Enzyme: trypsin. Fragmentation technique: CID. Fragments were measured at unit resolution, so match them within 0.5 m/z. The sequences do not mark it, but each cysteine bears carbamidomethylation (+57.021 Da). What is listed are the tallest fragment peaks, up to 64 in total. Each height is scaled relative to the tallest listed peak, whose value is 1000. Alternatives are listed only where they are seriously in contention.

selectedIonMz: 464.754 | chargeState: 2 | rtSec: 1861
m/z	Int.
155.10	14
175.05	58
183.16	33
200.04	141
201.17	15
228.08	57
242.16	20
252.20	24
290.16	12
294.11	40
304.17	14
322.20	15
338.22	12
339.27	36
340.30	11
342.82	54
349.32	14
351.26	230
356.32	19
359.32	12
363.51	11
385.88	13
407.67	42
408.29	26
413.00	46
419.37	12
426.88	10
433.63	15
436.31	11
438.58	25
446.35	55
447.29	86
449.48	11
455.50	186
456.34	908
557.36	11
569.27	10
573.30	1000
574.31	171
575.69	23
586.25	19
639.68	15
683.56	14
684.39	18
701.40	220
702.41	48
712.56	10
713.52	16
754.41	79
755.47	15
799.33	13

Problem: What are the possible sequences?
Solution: NLKPWDR
ID confidence: very high, 99%

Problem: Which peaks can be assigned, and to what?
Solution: y1 = 175.05, a2 = 200.04, b2 = 228.08, b3-NH3 = 339.27, y5++ = 351.26, y6++ = 407.67, parent-H2O++ = 455.50, y4 = 573.30, y4 13C = 574.31, y5 = 701.40, y5 13C = 702.41, b6 = 754.41, b6 13C = 755.47

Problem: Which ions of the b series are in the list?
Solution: b2 and b6.